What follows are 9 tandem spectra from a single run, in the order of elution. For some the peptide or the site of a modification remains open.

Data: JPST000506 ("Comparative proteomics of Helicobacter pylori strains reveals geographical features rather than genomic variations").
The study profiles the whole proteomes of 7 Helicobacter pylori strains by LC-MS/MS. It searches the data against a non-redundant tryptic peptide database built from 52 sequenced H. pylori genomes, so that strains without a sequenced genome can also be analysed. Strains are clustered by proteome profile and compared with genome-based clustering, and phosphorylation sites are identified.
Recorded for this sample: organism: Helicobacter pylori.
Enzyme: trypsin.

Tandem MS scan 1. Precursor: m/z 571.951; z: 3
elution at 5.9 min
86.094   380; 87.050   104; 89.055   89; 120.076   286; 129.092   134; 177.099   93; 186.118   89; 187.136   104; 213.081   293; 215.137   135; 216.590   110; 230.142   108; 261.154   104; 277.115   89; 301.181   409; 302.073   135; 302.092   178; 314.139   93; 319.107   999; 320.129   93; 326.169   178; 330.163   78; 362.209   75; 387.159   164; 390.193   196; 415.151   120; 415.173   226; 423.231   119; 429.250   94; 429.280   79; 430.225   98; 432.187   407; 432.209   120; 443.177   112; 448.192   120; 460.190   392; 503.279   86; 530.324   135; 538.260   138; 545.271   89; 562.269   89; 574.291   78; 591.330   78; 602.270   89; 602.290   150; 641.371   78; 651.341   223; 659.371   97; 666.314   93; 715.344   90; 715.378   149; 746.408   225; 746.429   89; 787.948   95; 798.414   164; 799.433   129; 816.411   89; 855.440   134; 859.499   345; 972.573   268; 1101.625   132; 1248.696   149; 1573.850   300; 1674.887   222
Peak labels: 86.094 is imm. L/I, 177.099 is a1, 326.169 is y5²⁺, 423.231 is y3, 448.192 is b3, 538.260 is y4, 651.341 is y5, 746.408 is y13-H2O²⁺, 798.414 is y6, 855.440 is y7, 1248.696 is y11-H2O
First choice: (+57.02)-FNELLNAGFIDTFR (0.40)
Neutral mass: 1712.831 Da

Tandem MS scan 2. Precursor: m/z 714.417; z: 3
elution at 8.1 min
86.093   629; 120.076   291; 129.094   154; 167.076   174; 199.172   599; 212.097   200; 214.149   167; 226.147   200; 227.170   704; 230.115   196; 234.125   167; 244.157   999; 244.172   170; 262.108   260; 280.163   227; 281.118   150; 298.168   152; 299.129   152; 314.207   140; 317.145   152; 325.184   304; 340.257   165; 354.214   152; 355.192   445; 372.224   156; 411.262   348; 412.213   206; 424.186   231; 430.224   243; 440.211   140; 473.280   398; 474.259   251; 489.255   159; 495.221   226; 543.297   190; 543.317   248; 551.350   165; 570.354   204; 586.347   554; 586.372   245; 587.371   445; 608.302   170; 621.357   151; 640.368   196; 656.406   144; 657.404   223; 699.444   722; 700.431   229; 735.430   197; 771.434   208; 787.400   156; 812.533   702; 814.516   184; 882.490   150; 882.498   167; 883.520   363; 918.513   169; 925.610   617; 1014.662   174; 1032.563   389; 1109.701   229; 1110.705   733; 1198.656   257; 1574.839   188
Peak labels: 86.093 is a1, 227.170 is b2, 244.172 is y2, 314.207 is b3, 317.145 is internal STQ, 340.257 is internal LLL, 354.214 is y3-H2O, 355.192 is y3-NH3, 372.224 is y3, 411.262 is internal PSLL, 473.280 is y4, 543.317 is b5, 586.347 is y5, 656.406 is b6, 699.444 is y6, 771.434 is b7, 812.533 is y7, 918.513 is b8, 925.610 is y8, 1032.563 is b9, 1109.701 is y10, 1198.656 is b11-H2O
First choice: ILSTQIN(+0.98)FNPSLLLLTQPK (0.55); else ILSTQINFNPSLLLLTQPK at M+1 (0.35); else ILSTQINFN(+0.98)PSLLLLTQPK (0.05)
Neutral mass: 2140.229 Da

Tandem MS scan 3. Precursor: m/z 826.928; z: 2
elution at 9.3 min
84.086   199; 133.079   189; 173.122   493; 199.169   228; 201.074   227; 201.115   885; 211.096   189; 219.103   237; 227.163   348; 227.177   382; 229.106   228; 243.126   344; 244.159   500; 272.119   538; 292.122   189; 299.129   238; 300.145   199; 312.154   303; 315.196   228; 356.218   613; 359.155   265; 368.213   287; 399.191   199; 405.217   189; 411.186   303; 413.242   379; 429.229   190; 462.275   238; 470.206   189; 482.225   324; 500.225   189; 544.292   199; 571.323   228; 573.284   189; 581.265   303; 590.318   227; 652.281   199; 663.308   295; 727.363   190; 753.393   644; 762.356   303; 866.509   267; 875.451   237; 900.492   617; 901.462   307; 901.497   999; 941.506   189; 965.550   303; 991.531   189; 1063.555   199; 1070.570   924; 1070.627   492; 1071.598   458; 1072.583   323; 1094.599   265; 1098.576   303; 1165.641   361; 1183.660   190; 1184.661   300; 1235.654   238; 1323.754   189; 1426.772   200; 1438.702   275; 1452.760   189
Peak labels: 173.122 is a2, 201.115 is b2, 244.159 is y2, 312.154 is b3-H2O, 315.196 is y3, 359.155 is internal ESAA, 399.191 is b4-H2O, 405.217 is internal LYQ, 413.242 is internal AEVL, 462.275 is y4, 573.284 is y5-NH3, 590.318 is y5, 753.393 is y6, 866.509 is y7, 900.492 is b9, 965.550 is y8, 1063.555 is b10, 1094.599 is y9, 1165.641 is y10, 1323.754 is y12, 1452.760 is y13
First choice: SLESAAEVLYQFAPK (0.99)
Neutral mass: 1651.841 Da

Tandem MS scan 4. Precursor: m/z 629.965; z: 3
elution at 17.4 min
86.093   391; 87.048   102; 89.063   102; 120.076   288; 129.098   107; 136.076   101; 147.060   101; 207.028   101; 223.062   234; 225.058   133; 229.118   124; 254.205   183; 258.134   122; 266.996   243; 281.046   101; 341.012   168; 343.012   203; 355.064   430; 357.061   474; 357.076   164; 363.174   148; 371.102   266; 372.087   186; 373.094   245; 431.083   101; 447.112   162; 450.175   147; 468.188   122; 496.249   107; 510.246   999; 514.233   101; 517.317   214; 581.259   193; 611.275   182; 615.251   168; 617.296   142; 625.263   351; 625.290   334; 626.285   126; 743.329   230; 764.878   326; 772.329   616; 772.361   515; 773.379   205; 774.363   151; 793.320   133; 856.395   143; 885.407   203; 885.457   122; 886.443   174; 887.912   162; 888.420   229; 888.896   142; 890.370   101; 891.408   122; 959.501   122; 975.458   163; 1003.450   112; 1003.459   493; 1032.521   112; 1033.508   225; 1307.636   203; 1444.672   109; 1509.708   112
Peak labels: 86.093 is imm. L/I, 229.118 is b2, 363.174 is y3, 468.188 is internal N(+0.98)NTH, 510.246 is y4, 514.233 is internal THFQ, 581.259 is b5, 625.263 is y5, 764.878 is y12-NH3²⁺, 772.329 is y6, 773.379 is y12²⁺, 856.395 is b7, 885.407 is y7, 887.912 is y14²⁺, 888.420 is y14²⁺ iso1, 975.458 is a8, 1003.459 is b8, 1032.521 is y8, 1307.636 is y10, 1444.672 is y11
First choice: IN(+0.98)NTHFQFLFDFGMR (0.95)
Neutral mass: 1886.873 Da

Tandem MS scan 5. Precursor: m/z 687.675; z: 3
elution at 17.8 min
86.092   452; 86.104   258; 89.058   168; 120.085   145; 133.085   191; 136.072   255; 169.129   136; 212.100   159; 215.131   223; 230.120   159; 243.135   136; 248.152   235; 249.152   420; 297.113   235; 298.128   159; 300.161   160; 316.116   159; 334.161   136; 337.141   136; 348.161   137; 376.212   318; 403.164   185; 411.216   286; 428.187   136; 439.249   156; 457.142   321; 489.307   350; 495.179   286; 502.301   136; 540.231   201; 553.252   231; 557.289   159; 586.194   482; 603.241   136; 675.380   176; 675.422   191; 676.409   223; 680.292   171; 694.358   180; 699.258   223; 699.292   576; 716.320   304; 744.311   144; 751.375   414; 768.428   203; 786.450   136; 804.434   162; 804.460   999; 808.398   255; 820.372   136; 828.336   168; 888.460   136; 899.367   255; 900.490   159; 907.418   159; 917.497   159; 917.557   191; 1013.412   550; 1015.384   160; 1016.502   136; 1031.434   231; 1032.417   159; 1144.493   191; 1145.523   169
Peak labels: 248.152 is y2, 297.113 is b2-NH3, 300.161 is internal ADL, 316.116 is internal EAD, 376.212 is y3, 457.142 is b3-NH3, 489.307 is y4, 586.194 is b4-NH3, 603.241 is b4, 675.422 is y6, 699.292 is b5-NH3, 716.320 is b5, 786.450 is y7-H2O, 804.434 is y7, 828.336 is b6-NH3, 899.367 is b7-NH3, 900.490 is y8-NH3, 917.557 is y8, 1013.412 is b8-H2O, 1031.434 is b8, 1144.493 is b9
First choice: (+57.02)-QQC(+57.02)ELEADLIESVLQTK (0.25); else QQC(+57.02)E(+57.02)LEADLIESVLQTK (0.20)
Neutral mass: 2060.003 Da

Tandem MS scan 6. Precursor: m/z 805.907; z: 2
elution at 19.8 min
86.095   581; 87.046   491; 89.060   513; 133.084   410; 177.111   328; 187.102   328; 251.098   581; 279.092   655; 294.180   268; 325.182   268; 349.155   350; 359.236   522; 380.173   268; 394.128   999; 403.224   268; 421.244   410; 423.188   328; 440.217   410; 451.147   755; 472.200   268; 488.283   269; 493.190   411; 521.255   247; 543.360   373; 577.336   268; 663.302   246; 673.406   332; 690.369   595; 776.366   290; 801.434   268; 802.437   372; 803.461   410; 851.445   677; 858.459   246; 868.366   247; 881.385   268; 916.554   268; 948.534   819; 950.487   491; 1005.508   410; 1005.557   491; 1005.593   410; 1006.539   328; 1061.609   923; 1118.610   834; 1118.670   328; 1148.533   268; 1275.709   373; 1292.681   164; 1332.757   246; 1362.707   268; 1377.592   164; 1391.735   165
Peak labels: 86.095 is imm. L/I, 251.098 is a2, 279.092 is b2, 359.236 is y3, 394.128 is b3, 493.190 is b4, 543.360 is y5, 858.459 is y7, 1005.557 is y8, 1118.610 is y9, 1332.757 is y11
First choice: DYDVLFE(+57.02)EAIALR (0.35); else DYDVLFEE(+57.02)AIALR (0.35)
Neutral mass: 1609.799 Da

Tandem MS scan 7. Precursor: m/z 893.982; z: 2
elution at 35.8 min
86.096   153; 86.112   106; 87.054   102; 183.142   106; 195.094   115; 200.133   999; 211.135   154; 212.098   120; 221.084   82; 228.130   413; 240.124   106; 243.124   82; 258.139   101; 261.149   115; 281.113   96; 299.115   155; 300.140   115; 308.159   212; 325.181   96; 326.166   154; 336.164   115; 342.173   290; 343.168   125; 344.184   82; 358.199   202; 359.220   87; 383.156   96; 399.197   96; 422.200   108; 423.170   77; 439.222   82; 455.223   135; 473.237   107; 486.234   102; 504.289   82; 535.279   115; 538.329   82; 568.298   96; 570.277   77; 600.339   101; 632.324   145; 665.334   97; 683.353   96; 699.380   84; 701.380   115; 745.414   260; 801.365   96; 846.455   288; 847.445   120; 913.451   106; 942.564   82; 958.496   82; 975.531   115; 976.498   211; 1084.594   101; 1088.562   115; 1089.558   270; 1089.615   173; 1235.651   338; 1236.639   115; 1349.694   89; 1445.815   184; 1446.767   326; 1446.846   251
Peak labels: 86.096 is imm. L/I, 87.054 is a1, 200.133 is a2, 228.130 is b2, 258.139 is y2-H2O, 325.181 is internal INP, 326.166 is internal LET-H2O, 342.173 is b3, 344.184 is internal LET, 422.200 is b4-NH3, 439.222 is b4, 535.279 is b5-NH3, 600.339 is internal PLFLE, 632.324 is y5, 699.380 is b6, 701.380 is internal PLFLET, 745.414 is y6, 846.455 is y7, 847.445 is y7 iso1, 958.496 is y8-NH3, 975.531 is y8, 1088.562 is y9, 1235.651 is y10, 1236.639 is y10 iso1, 1445.815 is y12
First choice: (+57.02)-GINPLFLETLENLEK (0.70)
Neutral mass: 1785.949 Da

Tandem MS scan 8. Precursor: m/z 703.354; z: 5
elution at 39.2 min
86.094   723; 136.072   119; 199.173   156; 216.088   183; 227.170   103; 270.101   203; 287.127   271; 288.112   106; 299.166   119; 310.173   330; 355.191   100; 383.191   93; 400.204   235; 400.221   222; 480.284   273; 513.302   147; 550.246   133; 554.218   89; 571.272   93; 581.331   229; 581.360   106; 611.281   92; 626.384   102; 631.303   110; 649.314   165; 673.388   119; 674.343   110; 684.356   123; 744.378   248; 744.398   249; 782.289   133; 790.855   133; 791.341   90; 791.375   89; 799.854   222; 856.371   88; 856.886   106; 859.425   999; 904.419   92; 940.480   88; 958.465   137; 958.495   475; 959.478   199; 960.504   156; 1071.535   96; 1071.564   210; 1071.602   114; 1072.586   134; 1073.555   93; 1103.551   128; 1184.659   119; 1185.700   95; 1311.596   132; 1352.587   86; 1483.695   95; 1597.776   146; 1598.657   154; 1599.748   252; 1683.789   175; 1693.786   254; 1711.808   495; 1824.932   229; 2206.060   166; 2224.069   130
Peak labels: 86.094 is imm. L/I, 960.504 is b11, 1073.555 is b12, 1483.695 is y15
First choice: GGVALHPGDGVIHTWLNRM(+15.99)GLPDTLGTGGDSHTR at M+2 (0.20); else SLFDWLDFASSTIIMPLGGMATFIFM(+15.99)GWVLK at M+2 (0.15); else SLFDWLDFASSTIIMPLGGM(+15.99)ATFIFMGWVLK at M+2 (0.10); else SLFDWLDFASSTIIM(+15.99)PLGGMATFIFMGWVLK at M+2 (0.10)
Neutral mass: 3511.734 Da (M+2 peak)

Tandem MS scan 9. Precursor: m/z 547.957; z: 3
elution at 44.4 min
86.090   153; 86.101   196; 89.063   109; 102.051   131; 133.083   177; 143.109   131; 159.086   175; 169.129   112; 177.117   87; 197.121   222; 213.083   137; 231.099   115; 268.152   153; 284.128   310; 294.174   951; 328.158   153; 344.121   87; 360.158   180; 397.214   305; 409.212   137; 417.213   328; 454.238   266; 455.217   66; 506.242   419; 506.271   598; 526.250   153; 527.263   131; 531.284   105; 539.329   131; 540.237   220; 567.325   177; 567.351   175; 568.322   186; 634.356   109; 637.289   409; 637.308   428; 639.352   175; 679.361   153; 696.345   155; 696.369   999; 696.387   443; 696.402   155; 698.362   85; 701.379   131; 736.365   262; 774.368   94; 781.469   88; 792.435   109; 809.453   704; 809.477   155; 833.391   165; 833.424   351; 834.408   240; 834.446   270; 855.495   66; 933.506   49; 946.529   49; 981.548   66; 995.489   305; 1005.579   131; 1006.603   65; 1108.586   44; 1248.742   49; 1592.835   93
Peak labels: 213.083 is internal PD, 294.174 is y2, 344.121 is internal MPD, 360.158 is internal PDF, 409.212 is y3, 417.213 is y7²⁺, 454.238 is b3, 506.271 is y4, 539.329 is a4, 567.325 is b4, 637.308 is y5, 639.352 is internal PWIEL, 679.361 is y11-NH3²⁺, 696.369 is b5, 736.365 is y6, 781.469 is a6, 809.453 is b6, 833.424 is y7, 946.529 is y8, 1005.579 is b8
First choice: (+57.02)-IPWIELPVMPDFK (0.65)
Neutral mass: 1640.849 Da